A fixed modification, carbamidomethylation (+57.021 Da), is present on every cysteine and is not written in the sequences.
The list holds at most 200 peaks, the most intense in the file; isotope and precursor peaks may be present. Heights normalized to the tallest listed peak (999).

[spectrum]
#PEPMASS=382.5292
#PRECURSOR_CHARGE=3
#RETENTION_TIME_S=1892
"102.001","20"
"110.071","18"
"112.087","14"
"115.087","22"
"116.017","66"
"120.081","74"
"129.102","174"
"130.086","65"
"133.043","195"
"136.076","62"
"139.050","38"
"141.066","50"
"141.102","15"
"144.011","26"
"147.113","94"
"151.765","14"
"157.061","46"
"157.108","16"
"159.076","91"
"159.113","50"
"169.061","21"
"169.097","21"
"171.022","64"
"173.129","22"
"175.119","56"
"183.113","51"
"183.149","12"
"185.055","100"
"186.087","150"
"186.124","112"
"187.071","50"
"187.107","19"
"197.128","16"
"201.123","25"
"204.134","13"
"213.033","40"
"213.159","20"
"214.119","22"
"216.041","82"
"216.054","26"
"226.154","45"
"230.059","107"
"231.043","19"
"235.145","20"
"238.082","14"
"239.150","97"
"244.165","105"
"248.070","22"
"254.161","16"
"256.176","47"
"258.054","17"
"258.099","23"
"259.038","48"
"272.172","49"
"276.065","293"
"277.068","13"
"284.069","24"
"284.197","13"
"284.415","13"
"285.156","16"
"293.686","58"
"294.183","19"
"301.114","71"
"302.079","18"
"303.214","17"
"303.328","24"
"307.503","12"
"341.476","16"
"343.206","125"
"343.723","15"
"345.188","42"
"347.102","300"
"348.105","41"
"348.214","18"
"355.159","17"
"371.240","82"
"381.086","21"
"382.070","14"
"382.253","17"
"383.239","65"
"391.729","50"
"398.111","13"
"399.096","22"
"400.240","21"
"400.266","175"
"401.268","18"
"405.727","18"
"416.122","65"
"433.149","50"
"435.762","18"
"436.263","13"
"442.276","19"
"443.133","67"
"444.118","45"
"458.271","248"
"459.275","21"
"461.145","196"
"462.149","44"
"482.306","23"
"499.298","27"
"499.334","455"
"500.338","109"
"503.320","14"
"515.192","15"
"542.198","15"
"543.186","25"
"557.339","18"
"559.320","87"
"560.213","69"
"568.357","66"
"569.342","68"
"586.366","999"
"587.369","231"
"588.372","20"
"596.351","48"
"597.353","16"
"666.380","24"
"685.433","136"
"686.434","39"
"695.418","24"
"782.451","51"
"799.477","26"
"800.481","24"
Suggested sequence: CDANVSVRPK
ID confidence: 99%
Modifications: only the fixed ones; Molecular formula: C46H80N16O16S; Theoretical neutral mass: 1144.5659 Da; Error: -0.1 ppm; Matched intensity: 68%; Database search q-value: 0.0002; Observed mass: 1144.566 Da
Fragment annotation:
| m/z | ion |
|---|---|
| 147.11 | y1 |
| 244.17 | y2 |
| 400.27 | y3 |
| 499.33 | y4 |
| 586.37 | y5 |
| 293.69 | y5 2+ |
| 685.43 | y6 |
| 799.48 | y7 |
| 400.24 | y7 2+ |
| 435.76 | y8 2+ |
| 276.07 | b2 |
| 347.10 | b3 |
| 461.15 | b4 |
| 560.21 | b5 |
| 129.10 | y1-H2O |
| 130.09 | y1-NH3 |
| 226.15 | y2-H2O |
| 382.25 | y3-H2O |
| 482.31 | y4-NH3 |
| 568.36 | y5-H2O |
| 569.34 | y5-NH3 |
| 782.45 | y7-NH3 |
| 391.73 | y7-NH3 2+ |
| 258.05 | b2-H2O |
| 443.13 | b4-H2O |
| 444.12 | b4-NH3 |
| 542.20 | b5-H2O |
| 543.19 | b5-NH3 |
| 133.04 | a1 |
| 248.07 | a2 |
| 433.15 | a4 |
| 159.08 | internal DA-CO |
| 159.11 | internal VS-CO |
| 169.10 | internal VS-H2O |
| 186.09 | internal AN |
| 186.12 | internal NV-CO |
| 187.07 | internal DA |
| 187.11 | internal VS |
| 214.12 | internal NV |
| 254.16 | internal RP |
| 256.18 | internal VR |
| 285.16 | internal ANV |
| 301.11 | internal DAN |
| 343.21 | internal SVR |
| 442.28 | internal VSVR |
| 112.09 | R-NH3 immonium |
| 277.07 | b2 13C |
| 348.11 | b3 13C |
| 401.27 | y3 13C |
| 436.26 | y8 2+ 13C |
| 462.15 | b4 13C |
| 500.34 | y4 13C |
| 587.37 | y5 13C |
| 588.37 | y5 13C2 |
| 686.43 | y6 13C |
| 800.48 | y7 13C |

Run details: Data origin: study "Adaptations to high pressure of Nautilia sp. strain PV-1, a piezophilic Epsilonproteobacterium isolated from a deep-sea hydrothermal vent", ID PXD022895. Organism(s): Nautilia sp. PV-1. Recorded for this sample: strain: PV-1; material: cells; genome: NZ_CP026530. Enzymatic digestion was performed using trypsin. What were the spectra measured on? Q Exactive HF.